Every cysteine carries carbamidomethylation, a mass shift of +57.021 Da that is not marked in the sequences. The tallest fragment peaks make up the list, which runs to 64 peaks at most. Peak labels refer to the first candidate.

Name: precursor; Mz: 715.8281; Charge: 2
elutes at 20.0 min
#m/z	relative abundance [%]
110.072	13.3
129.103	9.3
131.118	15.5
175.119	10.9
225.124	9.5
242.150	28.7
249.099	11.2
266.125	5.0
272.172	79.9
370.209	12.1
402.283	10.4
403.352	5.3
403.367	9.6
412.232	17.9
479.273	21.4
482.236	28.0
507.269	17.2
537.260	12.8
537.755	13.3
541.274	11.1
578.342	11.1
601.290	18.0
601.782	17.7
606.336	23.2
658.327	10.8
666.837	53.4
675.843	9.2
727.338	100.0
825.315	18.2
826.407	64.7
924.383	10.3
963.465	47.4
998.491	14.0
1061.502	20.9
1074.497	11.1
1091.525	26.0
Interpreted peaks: 175.119 = y1 +R | 272.172 = y2 +P | 825.315 = y7 | 924.383 = y8 +V | 242.150 = b2 +IQ | 370.209 = b3 +Q | 507.269 = b4 +H | 606.336 = b5 +V | 412.232 = y4-H3PO4 | 541.274 = y5-H3PO4 | 727.338 = y7-H3PO4 | 826.407 = y8-H3PO4 | 963.465 = y9-H3PO4 | 482.236 = y9-H3PO4(2+) | 1091.525 = y10-H3PO4 | 225.124 = b2-NH3 | 1061.502 = b10-H3PO4 | 479.273 = a4 | 578.342 = a5 | 666.837 = parent-H3PO4(2+) | 266.125 = internal QH | 110.072 = imm. H
ID: IQQHVGEEAS[Phospho]PR, 0.99
PTMs: phosphorylation on S10
Elemental formula: C56H92N19O23P
Calculated monoisotopic mass: 1429.6351 Da
Error: +4.6 ppm
Matched intensity: 79%
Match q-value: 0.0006
Species: Homo sapiens
Observed mass: 1429.642 Da

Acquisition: Sampled organism(s): Homo sapiens. Experimental condition: strain: U2OS; material: cells; genotype: stable HA-RelA expression; treatment: etoposide; dose: 50 µM; time: 30 min; medium: DMEM with 10% FBS; extract: anti-HA RelA immunoprecipitation, TiO2 phosphopeptide enrichment. Enzyme: trypsin. Tandem mass spectra were obtained on Q Exactive HF by means of HCD fragmentation.